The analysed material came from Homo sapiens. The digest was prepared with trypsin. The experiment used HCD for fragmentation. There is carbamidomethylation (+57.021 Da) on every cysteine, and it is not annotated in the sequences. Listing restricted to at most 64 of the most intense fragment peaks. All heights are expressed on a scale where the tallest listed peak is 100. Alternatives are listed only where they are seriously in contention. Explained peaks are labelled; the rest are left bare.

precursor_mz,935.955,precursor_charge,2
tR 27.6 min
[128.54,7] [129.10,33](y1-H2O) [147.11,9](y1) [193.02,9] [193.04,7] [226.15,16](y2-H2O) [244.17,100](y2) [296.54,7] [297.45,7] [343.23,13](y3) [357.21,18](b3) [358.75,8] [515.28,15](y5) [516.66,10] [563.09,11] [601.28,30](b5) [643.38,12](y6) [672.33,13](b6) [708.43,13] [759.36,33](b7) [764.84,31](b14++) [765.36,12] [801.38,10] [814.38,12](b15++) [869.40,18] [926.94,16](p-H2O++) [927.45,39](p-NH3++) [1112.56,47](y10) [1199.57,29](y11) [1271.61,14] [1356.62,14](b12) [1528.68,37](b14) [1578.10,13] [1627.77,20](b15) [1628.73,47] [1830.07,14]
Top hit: KLDEDASPNEEKGDVPK
How sure: 0.99
Other possibilities: none
PTMs: none
Chemical formula: C78H127N21O32
Matched intensity: 72%
Bond coverage: 9 of 16
Organism: Homo sapiens